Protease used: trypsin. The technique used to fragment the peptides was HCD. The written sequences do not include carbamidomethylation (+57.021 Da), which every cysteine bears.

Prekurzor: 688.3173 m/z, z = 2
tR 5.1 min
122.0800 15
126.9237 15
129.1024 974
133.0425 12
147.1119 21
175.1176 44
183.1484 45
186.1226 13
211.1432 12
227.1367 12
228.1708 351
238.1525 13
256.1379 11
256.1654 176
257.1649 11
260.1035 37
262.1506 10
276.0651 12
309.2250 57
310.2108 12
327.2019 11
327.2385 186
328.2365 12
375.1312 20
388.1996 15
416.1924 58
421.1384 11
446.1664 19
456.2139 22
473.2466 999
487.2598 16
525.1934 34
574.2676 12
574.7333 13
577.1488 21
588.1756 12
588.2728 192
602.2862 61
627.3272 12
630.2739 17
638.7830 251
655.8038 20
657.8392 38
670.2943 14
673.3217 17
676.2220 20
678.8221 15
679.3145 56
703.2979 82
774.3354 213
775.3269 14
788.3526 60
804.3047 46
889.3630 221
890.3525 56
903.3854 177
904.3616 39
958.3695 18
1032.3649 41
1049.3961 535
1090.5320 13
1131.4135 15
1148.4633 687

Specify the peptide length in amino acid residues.
Number of residues: 12.

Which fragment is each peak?
175.1176 is y1; 262.1506 is y2; 473.2466 is y4; 588.2728 is y5; 703.2979 is y6; 774.3354 is y7; 889.3630 is y8; 1049.3961 is y9; 525.1934 is y9++; 1148.4633 is y10; 574.7333 is y10++; 638.7830 is y11++; 228.1708 is b2; 327.2385 is b3; 788.3526 is b7; 903.3854 is b8; 456.2139 is y4-NH3; 1032.3649 is y9-NH3; 630.2739 is y11-NH3++; 211.1432 is b2-NH3; 309.2250 is b3-H2O; 310.2108 is b3-NH3; 679.3145 is prec-H2O++; 260.1035 is int VC; 276.0651 is int CD; 375.1312 is int VCD; 388.1996 is int KVC; 446.1664 is int VCDA; 133.0425 is imm(C(cam))

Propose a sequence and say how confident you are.
VKVCDADDPNSR
Certainty: 99%

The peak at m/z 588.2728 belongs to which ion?
m/z 588.2728 is labelled y5, which refers to the last 5 residues (DPNSR), charge 1+.

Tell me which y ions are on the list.
y1, y2, y4, y5, y6, y7, y8, y9, y10 and y11.

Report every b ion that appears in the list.
b2, b3, b7 and b8.

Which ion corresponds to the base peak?
m/z: 473.2466 | Ion: y4 | Description: the last 4 residues (PNSR), charge 1+